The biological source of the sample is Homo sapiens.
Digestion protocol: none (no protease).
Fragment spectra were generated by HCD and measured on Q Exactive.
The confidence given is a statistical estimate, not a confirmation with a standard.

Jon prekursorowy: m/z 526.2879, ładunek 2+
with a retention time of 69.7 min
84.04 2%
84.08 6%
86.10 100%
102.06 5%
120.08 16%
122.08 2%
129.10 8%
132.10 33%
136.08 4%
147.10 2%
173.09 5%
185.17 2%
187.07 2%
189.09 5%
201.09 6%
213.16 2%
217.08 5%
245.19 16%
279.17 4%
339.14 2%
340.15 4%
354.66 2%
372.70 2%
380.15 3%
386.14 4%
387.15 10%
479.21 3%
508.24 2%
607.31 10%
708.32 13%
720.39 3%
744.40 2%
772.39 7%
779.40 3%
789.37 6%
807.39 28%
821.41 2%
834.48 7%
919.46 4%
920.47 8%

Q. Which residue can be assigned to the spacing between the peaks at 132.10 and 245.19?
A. A residue mass of 113.08, that of leucine or isoleucine (L/I), matches the observed gap of 113.09.

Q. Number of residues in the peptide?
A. Number of residues: 9.

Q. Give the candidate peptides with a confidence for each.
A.
1. AEKSYEVLL (prob. 0.95)

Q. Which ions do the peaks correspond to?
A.
mz,ion
132.10,y1
245.19,y2
201.09,b2
708.32,b6
354.66,b6++
807.39,b7
920.47,b8
789.37,b7-H2O
173.09,a2
185.17,internal-VL-CO
213.16,internal-VL
380.15,internal-SYE
479.21,internal-SYEV
508.24,internal-EKSY
84.04,imm E-H2O
84.08,imm K-NH3
86.10,imm L/I
102.06,imm E
136.08,imm Y

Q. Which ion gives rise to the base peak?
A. The ion imm L/I accounts for m/z 86.10: the immonium ion of leucine or isoleucine.